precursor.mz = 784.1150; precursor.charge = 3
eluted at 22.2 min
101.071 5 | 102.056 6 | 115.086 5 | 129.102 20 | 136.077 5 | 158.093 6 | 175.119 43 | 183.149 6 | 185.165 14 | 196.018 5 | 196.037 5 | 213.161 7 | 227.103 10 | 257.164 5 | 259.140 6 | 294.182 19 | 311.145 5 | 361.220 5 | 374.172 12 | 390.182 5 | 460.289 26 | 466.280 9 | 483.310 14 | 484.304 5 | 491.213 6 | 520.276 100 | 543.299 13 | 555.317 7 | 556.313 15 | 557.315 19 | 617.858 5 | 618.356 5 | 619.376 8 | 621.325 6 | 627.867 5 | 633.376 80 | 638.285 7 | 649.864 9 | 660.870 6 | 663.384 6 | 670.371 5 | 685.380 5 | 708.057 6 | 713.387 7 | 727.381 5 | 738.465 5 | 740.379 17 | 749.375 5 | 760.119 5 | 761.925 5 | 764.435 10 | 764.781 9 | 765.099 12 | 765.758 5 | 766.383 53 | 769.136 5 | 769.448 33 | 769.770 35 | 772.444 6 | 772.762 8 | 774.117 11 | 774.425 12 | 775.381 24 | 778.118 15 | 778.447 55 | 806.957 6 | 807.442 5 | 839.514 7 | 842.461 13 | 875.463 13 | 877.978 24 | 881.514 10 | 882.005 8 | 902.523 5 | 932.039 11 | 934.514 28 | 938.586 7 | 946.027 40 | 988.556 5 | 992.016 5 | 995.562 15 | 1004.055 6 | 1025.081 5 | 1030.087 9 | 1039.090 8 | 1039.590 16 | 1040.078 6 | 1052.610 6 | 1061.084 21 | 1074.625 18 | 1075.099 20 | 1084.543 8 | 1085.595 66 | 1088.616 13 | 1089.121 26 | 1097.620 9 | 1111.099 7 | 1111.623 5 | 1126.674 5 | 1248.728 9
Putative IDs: {"IVNRIAATVNGRPITANEVSVR": "99%"}
Monoisotopic mass: 2349.3241 Da; Share of listed intensity explained: 50%; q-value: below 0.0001; Protein: PpiC-type peptidyl-prolyl cis-trans isomerase (Amuc_0289, B2UMS5); Residues: 81-102; Protein's organism: Akkermansia muciniphila
Fragment ions: y1 (175.119), y3 (361.220), y4 (460.289), y7 (774.425), y8 (875.463), y9 (988.556), y10 (1085.595), y10++ (543.299), y12++ (649.864), y15++ (806.957), y16++ (842.461), y17++ (877.978), y18++ (934.514), b2 (213.161), b4 (483.310), b7 (738.465), b8 (839.514), b9 (938.586), b10 (1052.610), b11++ (555.317), b12++ (633.376), b17++ (881.514), b18++ (946.027), b19++ (995.562), b20++ (1039.090), b21++ (1088.616), y1-NH3 (158.093), y2-NH3 (257.164), y19-NH3++ (1004.055), y20-NH3++ (1061.084), b4-NH3 (466.280), b12-NH3 (1248.728), b20-H2O++ (1030.087), a2 (185.165), prec-H2O+++ (778.118), prec-NH3+++ (778.447), E immonium (102.056), b20++ iso1 (1039.590), b21++ iso1 (1089.121)

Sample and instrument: The origin of the sample is Akkermansia muciniphila ATCC BAA-835. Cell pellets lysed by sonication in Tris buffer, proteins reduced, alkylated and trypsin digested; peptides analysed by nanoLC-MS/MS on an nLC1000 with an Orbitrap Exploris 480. Sample details: strain: MucT (ATCC BAA-835); material: cells; medium: basal medium; treatment: vehicle control; time: 21 h. Proteins were subjected to digestion with trypsin. Instrument and fragmentation method: Orbitrap Exploris 480, HCD.